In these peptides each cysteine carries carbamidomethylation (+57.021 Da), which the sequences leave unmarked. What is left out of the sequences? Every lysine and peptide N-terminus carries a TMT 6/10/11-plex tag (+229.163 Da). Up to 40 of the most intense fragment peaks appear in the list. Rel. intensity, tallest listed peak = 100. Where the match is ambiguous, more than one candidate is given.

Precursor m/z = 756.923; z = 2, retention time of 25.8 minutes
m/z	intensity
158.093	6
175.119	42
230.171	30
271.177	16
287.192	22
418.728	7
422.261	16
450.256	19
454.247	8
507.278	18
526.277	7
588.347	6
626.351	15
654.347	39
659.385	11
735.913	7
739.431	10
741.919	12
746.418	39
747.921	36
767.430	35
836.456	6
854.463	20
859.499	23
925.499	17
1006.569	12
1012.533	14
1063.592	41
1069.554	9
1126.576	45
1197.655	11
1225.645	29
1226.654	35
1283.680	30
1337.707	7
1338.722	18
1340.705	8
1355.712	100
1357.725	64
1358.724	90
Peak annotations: 1126.58 (b10), 175.12 (y1), 1063.59 (y11), 654.35 (b4), 746.42 (y8), 747.92 (precursor-H2O++), 767.43 (b5), 1226.65 (y12), 230.17 (cleaved tag), 1225.65 (b11), 859.50 (y9), 287.19 (b1), 854.46 (b6), 450.26 (b2), 507.28 (b3), 1338.72 (b12), 925.50 (b7), 271.18 (y2-NH3), 422.26 (a2), 626.35 (a4), 1012.53 (b8), 1006.57 (y10), 659.39 (y7), 1197.66 (a11), 739.43 (a5), 1069.55 (b9), 588.35 (y6), 836.46 (b6-H2O), 158.09 (y1-NH3)
Best hit: GYGFISASGGVLR (99%)
Modified residues: only the fixed ones
Calculated mass: 1511.8299 Da
Share of listed intensity explained: 65%
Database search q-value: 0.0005
From protein: Pherophorin domain-containing protein (CHLRE_04g221450v5, A0A2K3DUA6)
Protein's organism: Chlamydomonas reinhardtii
Observed mass: 1511.831 Da

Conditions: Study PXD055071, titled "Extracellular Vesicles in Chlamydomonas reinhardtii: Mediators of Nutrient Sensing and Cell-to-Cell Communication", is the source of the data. Organism of origin: Chlamydomonas reinhardtii. Conditions of this sample: material: extracellular vesicles from culture medium. Peptides were generated by digestion with trypsin. Measured on Orbitrap Fusion (HCD).